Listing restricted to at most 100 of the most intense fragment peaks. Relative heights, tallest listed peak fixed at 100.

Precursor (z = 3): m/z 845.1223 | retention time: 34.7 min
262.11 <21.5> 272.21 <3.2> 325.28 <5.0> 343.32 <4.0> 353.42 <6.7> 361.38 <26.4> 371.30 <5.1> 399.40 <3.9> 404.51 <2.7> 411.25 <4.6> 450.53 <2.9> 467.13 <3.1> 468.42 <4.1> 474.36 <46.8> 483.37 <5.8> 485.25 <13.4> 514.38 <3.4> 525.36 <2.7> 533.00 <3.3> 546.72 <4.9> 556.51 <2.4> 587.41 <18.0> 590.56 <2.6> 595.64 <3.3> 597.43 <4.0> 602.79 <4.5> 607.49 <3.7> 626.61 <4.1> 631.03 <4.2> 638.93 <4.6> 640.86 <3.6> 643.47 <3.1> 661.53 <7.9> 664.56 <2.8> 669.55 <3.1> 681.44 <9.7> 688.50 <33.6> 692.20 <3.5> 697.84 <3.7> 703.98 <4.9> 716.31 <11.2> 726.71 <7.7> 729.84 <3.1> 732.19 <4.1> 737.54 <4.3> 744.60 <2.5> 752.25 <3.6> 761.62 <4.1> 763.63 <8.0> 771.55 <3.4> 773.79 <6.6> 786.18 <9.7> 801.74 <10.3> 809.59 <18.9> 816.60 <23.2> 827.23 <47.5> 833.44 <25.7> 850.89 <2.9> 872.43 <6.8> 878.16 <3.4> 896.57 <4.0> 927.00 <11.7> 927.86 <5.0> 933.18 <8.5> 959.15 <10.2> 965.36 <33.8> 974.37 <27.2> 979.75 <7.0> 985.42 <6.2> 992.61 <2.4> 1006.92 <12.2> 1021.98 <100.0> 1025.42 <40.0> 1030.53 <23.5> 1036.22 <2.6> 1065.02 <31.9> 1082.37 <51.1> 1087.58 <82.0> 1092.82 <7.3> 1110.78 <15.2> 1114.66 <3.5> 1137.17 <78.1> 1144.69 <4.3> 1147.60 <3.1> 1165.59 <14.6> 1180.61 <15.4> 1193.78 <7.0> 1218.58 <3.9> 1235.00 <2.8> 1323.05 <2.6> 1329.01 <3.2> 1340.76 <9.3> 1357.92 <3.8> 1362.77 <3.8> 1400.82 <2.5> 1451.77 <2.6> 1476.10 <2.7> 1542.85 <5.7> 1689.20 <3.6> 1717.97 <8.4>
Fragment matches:
262.11  y2 +SR
361.38  y3 +V
474.36  y4 +L
587.41  y5 +L
688.50  y6 +T
816.60  y7 +Q
1065.02  y9 +TF
927.00  y16^2
1025.42  y18^2 +PV
485.25  b5
681.44  b7 +PV
809.59  b8 +Q
896.57  b9 +S
1110.78  b11 +TI
1340.76  b13 +TE
786.18  b15^2 +ET
1717.97  b16 +F
974.37  b18^2 +QT
1030.53  b19^2 +L
343.32  y3-H2O
1451.77  b14-H2O
965.36  b18-H2O^2
1021.98  b19-H2O^2
Shortlist:
1. GVTVQPVQSTITEETFQTLLVSR	0.99
Molecular formula: C111H185N29O38; Calculated mass: 2532.3435 Da; Error: +0.6 ppm; Bond coverage: 14 of 22; Observed mass: 2532.345 Da

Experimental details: Proteins were proteolysed with trypsin. Expect fragment mass errors of up to 0.5 m/z.